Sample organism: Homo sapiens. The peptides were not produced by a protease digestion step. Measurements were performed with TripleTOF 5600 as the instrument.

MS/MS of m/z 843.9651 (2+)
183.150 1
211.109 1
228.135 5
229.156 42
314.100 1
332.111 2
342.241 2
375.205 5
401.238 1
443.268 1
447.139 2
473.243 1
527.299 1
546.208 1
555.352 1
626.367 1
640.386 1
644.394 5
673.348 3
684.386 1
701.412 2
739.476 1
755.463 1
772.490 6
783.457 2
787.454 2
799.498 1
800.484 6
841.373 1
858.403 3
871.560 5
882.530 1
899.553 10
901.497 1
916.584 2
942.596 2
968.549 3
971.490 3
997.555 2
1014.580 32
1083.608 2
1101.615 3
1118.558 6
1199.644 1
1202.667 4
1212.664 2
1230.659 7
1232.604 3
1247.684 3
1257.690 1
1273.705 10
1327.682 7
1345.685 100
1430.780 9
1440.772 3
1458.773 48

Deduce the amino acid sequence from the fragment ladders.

Precursor m/z 843.9651, charge 2+, neutral mass 1685.916 Da.

y-ion series, C-terminus onward, starting at 19.018 (water plus a proton):
y2 229.156: +210.138 = a gap consistent with L/I + P
y3 342.241: +113.085 = L/I
y? 673.348: +331.107 = residues not identified by this step
y? 1199.644: +526.296 = residues not identified by this step
End of the y ladder to MH+: 487.28 = residues not identified by this step

b series from the N-terminal end, starting value H+ (1.007):
b2 228.135: +227.128 = a gap consistent with A + R, or L/I + N, or Q + V
b3 375.205: +147.070 = F
b5 644.394: +269.189 = a gap consistent with L/I + R
b6 701.412: +57.018 = G
b7 800.484: +99.072 = V
b8 899.553: +99.069 = V
b9 1014.580: +115.027 = D
b10 1101.615: +87.035 = S
b11 1230.659: +129.044 = E
b12 1345.685: +115.026 = D
b13 1458.773: +113.088 = L/I
End of the b ladder to MH+ - H2O: 210.14 = a gap consistent with L/I + P

The complement of y 1199.644 lies 113.08 from b 375.205: L/I
The complement of y 1199.644 lies 156.11 from b 644.394: R

The steps fix {227.128}FLRGVVDSEDL{210.138}, where a mass stands for residues that they leave open. Mass does not tell L from I, so L stands for either.

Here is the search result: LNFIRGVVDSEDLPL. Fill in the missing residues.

LN accounts for the 227.128 gap (calc. 227.127).
PL accounts for the 210.138 gap (calc. 210.137).
Whole peptide: calculated 1685.899 Da, measured 1685.916.

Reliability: confident, 99%
Peak labels: b12 (1345.685), b13 (1458.773), y2 (229.156), b9 (1014.580), b8 (899.553), a13 (1430.780), b11 (1230.659), b12-H2O (1327.682), b7 (800.484), a7 (772.490), b5 (644.394), a8 (871.560), b2 (228.135), b3 (375.205), a11 (1202.667), b13-H2O (1440.772), b10 (1101.615), y6 (673.348), int(DSE) (332.111), b10-H2O (1083.608), int(DSED) (447.139), b7-NH3 (783.457), b6 (701.412), b9-NH3 (997.555), y3 (342.241), int(DSE-H2O) (314.100), b8-NH3 (882.530), b6-NH3 (684.386), y11 (1199.644), b2-NH3 (211.109)
Probable co-eluting peptide: KVDIVAINDPFIDLN, 2+, precursor 843.46. Ions: b5 (555.352), b7 (739.476), b9 (968.549), b11 (1212.664)